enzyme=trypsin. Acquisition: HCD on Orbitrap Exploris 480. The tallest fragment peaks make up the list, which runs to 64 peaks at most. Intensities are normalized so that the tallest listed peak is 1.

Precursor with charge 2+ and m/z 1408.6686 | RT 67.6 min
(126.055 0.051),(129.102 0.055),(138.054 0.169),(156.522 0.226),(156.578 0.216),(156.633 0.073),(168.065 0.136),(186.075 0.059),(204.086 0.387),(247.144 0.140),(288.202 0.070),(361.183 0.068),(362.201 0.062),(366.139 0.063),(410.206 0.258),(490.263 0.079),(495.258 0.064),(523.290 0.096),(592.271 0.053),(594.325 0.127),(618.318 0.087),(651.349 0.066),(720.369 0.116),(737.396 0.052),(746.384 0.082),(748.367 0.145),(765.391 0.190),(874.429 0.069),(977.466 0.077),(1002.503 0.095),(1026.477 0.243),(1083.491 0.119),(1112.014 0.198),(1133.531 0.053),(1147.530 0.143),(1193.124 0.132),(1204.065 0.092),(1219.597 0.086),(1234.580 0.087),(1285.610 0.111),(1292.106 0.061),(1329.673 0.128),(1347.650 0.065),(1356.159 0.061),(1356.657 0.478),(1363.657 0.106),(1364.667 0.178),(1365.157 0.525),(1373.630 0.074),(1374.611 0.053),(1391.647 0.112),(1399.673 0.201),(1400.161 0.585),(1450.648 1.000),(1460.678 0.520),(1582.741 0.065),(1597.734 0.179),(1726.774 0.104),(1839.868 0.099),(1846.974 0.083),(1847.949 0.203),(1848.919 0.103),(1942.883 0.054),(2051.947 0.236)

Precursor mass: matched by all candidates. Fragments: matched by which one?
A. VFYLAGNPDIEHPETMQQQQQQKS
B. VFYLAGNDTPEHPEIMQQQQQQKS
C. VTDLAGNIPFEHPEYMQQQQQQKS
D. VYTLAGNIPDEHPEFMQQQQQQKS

A. Ion matches (b and y): 32 for A, 23 for B, 10 for C and 10 for D.

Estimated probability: 99%
Fragment matches:
m/z 362.201: y(3)
m/z 490.263: y(4)
m/z 618.318: y(5)
m/z 746.384: y(6)
m/z 874.429: y(7)
m/z 1002.503: y(8)
m/z 1133.531: y(9)
m/z 1234.580: y(10)
m/z 1460.678: y(12)
m/z 1597.734: y(13)
m/z 1726.774: y(14)
m/z 1839.868: y(15)
m/z 2051.947: y(17)
m/z 1026.477: y(17)++
m/z 1083.491: y(18)++
m/z 1112.014: y(19)++
m/z 1147.530: y(20)++
m/z 1204.065: y(21)++
m/z 1285.610: y(22)++
m/z 247.144: b(2)
m/z 410.206: b(3)
m/z 523.290: b(4)
m/z 594.325: b(5)
m/z 651.349: b(6)
m/z 765.391: b(7)
m/z 977.466: b(9)
m/z 1219.597: b(11)
m/z 1356.657: b(12)
m/z 1582.741: b(14)
m/z 1942.883: b(17)
m/z 1292.106: b(22)++
m/z 1356.159: b(23)++
m/z 748.367: b(7)-NH3
m/z 1347.650: b(23)-NH3++
m/z 737.396: a(7)
m/z 1399.673: parent-H2O++
m/z 1400.161: parent-NH3++
m/z 495.258: internal FYLA
m/z 592.271: internal PDIEH